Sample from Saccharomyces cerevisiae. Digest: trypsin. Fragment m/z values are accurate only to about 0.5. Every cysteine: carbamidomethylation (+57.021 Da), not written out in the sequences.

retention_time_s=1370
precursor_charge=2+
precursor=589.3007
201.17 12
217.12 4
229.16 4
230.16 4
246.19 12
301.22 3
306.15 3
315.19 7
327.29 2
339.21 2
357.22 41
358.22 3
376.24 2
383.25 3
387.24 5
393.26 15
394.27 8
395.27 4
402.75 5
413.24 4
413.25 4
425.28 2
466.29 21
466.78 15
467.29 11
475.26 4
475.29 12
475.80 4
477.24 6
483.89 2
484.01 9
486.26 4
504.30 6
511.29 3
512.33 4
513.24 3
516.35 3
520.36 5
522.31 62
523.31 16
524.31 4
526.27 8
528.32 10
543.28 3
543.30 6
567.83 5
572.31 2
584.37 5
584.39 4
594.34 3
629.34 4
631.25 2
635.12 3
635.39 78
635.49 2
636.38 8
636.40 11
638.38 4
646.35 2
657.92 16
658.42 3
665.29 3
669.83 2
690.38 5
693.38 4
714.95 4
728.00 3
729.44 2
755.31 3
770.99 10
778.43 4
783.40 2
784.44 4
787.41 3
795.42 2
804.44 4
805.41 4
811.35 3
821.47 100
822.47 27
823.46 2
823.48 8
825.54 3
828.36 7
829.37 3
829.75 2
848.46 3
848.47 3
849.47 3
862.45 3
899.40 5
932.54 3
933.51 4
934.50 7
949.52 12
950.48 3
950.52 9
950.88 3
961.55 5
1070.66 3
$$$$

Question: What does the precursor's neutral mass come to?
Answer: Taking the proton mass 1.00728 off the m/z and then multiplying by 2 gives 1176.587 Da.

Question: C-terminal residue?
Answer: Arginine, R.

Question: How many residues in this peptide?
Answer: Number of residues: 9.

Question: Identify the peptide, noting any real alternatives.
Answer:
#1 DLQWLEFAR 99%

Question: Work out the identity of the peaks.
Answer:
ion	m/z
a2	201.17
y2	246.19
b3-H2O	339.21
b3	357.22
b3 isotope	358.22
y3-NH3	376.24
y3	393.26
y7-H2O 2+	466.29
y7 2+	475.29
y4-H2O	504.30
y4	522.31
y4 isotope	523.31
b4-NH3	526.27
b4	543.30
y5	635.39
b5-H2O	638.38
y6-NH3	804.44
y6	821.47
y6 isotope	822.47
y7	949.52
y7 isotope	950.48

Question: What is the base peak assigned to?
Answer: m/z: 821.47 | Ion: y6 | Description: the last 6 residues (WLEFAR), charge 1+

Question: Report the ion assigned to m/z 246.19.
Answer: The annotation at m/z 246.19 is y2, which stands for the last 2 residues (AR), charge 1+.

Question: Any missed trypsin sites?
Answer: No, none.

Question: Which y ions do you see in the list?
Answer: y2, y3, y4, y5, y6 and y7.